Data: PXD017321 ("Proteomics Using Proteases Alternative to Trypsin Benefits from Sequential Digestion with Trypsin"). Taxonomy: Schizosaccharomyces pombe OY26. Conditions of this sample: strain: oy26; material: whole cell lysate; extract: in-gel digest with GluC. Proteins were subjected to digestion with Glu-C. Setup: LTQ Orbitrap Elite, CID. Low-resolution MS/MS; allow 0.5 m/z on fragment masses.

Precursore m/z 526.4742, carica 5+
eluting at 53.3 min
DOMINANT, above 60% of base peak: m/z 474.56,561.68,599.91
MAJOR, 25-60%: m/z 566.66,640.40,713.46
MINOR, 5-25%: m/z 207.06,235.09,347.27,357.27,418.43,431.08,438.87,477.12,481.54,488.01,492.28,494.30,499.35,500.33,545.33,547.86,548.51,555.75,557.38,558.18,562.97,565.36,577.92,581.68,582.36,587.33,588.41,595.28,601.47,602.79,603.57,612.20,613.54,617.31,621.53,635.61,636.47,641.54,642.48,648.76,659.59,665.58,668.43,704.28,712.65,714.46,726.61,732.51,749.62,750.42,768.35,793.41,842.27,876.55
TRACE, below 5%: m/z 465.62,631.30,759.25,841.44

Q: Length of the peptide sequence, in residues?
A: It has 24 residues.

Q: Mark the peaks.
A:
347.27,y3
494.30,y4
565.36,y5
636.47,y6
547.86,y11++
612.20,y12++
749.62,y14++
841.44,y16++
561.68,y16+++
599.91,y17+++
235.09,b2
474.56,b8++
566.66,b10++
704.28,b12++
207.06,a2

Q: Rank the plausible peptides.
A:
- AYAKIREDPSFQKSGKDAAAFKAE - firm, 99%

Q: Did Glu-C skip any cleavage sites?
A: Count: 1. Location: after E7.

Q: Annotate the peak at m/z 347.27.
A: The signal at m/z 347.27 corresponds to y3, namely the last 3 residues (KAE), charge 1+.

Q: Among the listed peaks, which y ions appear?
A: y3, y4, y5, y6, y11, y12, y14, y16 and y17.